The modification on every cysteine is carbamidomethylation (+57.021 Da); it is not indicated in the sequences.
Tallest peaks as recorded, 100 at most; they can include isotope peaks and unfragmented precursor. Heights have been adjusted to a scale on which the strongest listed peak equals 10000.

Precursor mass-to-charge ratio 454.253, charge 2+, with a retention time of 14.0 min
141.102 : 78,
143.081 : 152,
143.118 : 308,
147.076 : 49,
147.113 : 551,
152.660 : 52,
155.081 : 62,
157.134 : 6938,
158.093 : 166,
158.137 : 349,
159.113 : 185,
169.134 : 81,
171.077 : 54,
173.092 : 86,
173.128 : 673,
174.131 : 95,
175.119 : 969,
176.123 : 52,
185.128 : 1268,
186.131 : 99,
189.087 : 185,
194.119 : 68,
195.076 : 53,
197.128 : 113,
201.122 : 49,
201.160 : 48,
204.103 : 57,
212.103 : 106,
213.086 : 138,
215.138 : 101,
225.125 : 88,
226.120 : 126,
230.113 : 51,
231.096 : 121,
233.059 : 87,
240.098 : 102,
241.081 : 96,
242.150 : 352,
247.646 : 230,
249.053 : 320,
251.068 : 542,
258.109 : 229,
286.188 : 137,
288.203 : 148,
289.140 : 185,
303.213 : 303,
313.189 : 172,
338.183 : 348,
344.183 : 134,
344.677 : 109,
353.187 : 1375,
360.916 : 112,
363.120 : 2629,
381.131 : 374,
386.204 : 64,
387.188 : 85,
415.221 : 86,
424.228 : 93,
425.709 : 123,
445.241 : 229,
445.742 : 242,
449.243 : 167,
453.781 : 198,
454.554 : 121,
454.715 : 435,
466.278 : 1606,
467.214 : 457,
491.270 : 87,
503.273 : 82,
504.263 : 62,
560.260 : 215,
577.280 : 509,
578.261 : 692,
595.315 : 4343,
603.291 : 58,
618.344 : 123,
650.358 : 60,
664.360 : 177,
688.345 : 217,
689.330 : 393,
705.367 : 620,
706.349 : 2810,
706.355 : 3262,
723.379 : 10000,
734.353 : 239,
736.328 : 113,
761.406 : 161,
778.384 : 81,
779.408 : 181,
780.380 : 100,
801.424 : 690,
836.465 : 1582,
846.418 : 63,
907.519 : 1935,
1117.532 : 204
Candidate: ALQEYRK
Reliability: 0.99
Modified residues: none
Chemical formula: C40H66N12O12
Theoretical neutral mass: 906.4923 Da
Intensity explained: 62%
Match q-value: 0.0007
Species: Homo sapiens
Observed mass: 906.491 Da
Order not shown by the fragments: none
Peak labels: y1 +K at 147.113, y2 +R at 303.213, y3 +Y at 466.278, y4 +E at 595.315, y5 +Q at 723.379, y6 +L at 836.465, b2 +AL at 185.128, b3 +Q at 313.189, b6 +EYR at 761.406, y2-NH3 at 286.188, y3-NH3 at 449.243, y5-H2O at 705.367, y5-NH3 at 706.349, y5-H2O++ at 353.187, a2 at 157.134, precursor-H2O++ at 445.241, precursor-NH3++ at 445.742, internal QE-CO at 230.113, internal QE-H2O at 240.098, internal LQ at 242.150, internal QE at 258.109, a2 isotope at 158.137, b2 isotope at 186.131

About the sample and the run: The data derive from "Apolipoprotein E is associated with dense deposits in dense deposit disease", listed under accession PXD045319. Organism: Homo sapiens. Experimental condition: material: laser-microdissected glomeruli (FFPE kidney biopsy); clinical group: C3 glomerulonephritis. Digestion of the proteins employed trypsin.